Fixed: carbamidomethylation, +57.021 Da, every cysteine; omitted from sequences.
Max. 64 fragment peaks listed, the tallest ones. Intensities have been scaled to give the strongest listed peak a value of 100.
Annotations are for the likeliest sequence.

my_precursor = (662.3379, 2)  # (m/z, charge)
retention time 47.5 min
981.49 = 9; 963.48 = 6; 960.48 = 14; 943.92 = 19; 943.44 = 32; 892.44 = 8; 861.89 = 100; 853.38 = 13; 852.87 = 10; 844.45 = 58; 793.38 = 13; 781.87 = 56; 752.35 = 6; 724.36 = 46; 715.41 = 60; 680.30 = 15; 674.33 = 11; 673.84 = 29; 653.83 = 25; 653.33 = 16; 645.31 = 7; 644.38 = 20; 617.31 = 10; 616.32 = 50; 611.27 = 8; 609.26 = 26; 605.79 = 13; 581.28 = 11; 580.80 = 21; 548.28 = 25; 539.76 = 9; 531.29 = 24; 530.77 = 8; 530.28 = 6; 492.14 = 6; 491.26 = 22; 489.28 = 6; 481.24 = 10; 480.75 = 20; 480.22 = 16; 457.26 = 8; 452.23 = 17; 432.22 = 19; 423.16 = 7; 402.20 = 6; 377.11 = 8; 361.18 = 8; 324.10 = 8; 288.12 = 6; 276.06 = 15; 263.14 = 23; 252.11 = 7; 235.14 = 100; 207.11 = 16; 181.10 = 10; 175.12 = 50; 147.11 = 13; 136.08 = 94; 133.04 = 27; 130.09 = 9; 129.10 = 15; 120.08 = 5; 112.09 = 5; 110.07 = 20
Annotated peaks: y7 715.41 | y8 844.45 | y1 175.12 | b5 609.26 | y10^2+ 548.28 | precursor-17^2+ 653.83 | y5 531.29 | y9^2+ 491.26 | y6 644.38 | imm. H 110.07 | y4 432.22 | a4 452.23 | precursor-18^2+ 653.33 | b4 480.22 | b6 680.30 | y11^2+ 605.79 | b7 793.38 | y10-17^2+ 539.76 | y9 981.49 | y3 361.18 | b8 892.44 | b9 963.48 | imm. R-17 112.09
ID: LDNHEALVAADR
Reliability: confident, 99%
Precursor error: +2.5 ppm
Intensity explained: 36%
Cleavages seen: 10 of 11
Measured neutral mass: 1322.661 Da
Residues whose order the peaks leave open: A10-D11

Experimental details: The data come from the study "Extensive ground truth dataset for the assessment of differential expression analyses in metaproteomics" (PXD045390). Protein cleavage by trypsin. For these measurements the instrument was Orbitrap Exploris 480 and fragmentation was done by HCD.